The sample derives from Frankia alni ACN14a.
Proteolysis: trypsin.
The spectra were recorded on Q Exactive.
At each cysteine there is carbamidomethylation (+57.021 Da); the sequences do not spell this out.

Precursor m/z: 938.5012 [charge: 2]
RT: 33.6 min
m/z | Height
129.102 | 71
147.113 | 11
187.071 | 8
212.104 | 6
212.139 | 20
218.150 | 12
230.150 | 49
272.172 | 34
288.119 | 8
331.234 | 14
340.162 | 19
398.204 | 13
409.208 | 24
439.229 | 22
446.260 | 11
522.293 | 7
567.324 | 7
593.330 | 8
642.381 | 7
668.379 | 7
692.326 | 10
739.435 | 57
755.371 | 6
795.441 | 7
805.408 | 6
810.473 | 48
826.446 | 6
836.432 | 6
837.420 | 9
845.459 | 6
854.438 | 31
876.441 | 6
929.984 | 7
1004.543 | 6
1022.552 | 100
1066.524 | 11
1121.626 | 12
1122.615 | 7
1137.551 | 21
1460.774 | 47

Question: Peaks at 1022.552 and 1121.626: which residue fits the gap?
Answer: A residue mass of 99.068, that of valine (V), matches the observed gap of 99.074.

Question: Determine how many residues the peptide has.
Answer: Number of residues: 18.

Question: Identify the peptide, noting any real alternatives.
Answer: GETKPNQVPDAPPVDLAK 90%

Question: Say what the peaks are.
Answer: 129.102 (y1-H2O), 147.113 (y1), 187.071 (b2), 212.104 (PN internal), 212.139 (TK-H2O internal), 218.150 (y2), 230.150 (TK internal), 288.119 (b3), 331.234 (y3), 340.162 (PNQ internal), 398.204 (b4-H2O), 409.208 (PPVD internal), 439.229 (PNQV internal), 446.260 (y4), 522.293 (PPVDL internal), 593.330 (PPVDLA internal), 642.381 (y6), 739.435 (y7), 755.371 (b7), 810.473 (y8), 826.446 (a8), 836.432 (b8-H2O), 845.459 (y16²⁺), 854.438 (b8), 929.984 (p-NH3²⁺), 1004.543 (y10-H2O), 1022.552 (y10), 1066.524 (b10), 1121.626 (y11), 1137.551 (b11), 1460.774 (y14)

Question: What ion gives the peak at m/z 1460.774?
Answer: Identity of m/z 1460.774: y14 - the last 14 residues (PNQVPDAPPVDLAK), charge 1+.

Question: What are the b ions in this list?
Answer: b2, b3, b7, b8, b10 and b11.

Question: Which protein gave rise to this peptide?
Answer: ATP-dependent protease, Hsp 100, part of multi-chaperone system with DnaK, DnaJ, and GrpE (clpB, Q0RB85), residues 814 to 831.